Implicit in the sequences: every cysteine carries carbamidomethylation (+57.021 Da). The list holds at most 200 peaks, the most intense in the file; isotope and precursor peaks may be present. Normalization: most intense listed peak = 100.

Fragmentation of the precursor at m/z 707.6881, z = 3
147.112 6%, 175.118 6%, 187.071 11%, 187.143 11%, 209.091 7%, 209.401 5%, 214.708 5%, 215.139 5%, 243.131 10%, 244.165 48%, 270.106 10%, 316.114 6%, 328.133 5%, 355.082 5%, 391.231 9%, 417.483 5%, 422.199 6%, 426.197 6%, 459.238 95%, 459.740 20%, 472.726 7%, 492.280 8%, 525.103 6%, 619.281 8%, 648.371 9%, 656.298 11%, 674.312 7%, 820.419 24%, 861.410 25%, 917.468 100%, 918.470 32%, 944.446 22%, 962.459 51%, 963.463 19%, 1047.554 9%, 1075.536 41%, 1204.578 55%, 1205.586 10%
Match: [Acetyl]-SGEFRIETIEPGDGVTFPK (confident)
Mods: acetylation on the N-terminus
Precursor error: -0.1 ppm
Share of listed intensity explained: 90%
Residues the ladder does not order: S1-G2, F4-R5, I6-E7, G12-D13, G14-V15
Peak identities: 147.112 -> y1, 187.071 -> b2, 187.143 -> internal TI-28, 215.139 -> internal TI, 243.131 -> internal IE, 244.165 -> y2, 270.106 -> internal PGD, 316.114 -> b3, 391.231 -> y3, 422.199 -> b7-18^2+, 426.197 -> internal PGDGV, 459.238 -> y9^2+, 459.740 -> y9^2+ M+1, 472.726 -> b8-18^2+, 492.280 -> y4, 619.281 -> b5, 648.371 -> y6, 820.419 -> y8, 861.410 -> b7, 917.468 -> y9, 918.470 -> y9 M+1, 944.446 -> b8-18, 962.459 -> b8, 963.463 -> b8 M+1, 1075.536 -> b9, 1204.578 -> b10, 1205.586 -> b10 M+1

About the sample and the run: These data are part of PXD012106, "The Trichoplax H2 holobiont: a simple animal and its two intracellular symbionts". Organism: Trichoplax sp. H2. Conditions of this sample: material: whole animals. Proteolysis was carried out with trypsin. Spectra were recorded on Q Exactive using HCD fragmentation.